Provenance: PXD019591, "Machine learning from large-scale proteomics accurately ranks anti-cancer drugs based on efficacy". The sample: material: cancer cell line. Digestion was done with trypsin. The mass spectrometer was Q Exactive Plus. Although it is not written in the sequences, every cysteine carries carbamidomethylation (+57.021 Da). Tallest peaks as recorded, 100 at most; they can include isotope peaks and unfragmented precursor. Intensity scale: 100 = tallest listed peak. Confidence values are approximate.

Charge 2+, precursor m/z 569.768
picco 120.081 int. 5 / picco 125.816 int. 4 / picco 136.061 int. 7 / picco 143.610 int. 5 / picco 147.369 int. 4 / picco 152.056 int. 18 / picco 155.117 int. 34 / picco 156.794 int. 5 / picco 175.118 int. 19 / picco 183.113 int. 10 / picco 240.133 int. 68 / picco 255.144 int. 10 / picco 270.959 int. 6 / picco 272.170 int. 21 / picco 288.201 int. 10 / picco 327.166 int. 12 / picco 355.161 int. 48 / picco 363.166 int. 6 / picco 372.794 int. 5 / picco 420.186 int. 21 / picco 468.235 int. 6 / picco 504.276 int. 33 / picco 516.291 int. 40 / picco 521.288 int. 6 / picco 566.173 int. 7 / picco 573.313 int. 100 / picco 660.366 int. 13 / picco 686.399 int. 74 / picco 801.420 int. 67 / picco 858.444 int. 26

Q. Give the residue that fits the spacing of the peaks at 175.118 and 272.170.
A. The residue matching the gap of 97.052 is proline (P), residue mass 97.053.

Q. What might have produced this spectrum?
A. S[Phospho]LGDLGPFPR
Reliability: secure, 99%

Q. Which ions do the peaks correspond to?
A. 573.313 y5, 686.399 y6, 240.133 b3-H3PO4, 801.420 y7, 355.161 b4-H3PO4, 516.291 y4, 858.444 y8, 272.170 y2, 175.118 y1, 255.144 y2-NH3, 183.113 b2-H3PO4, 120.081 imm F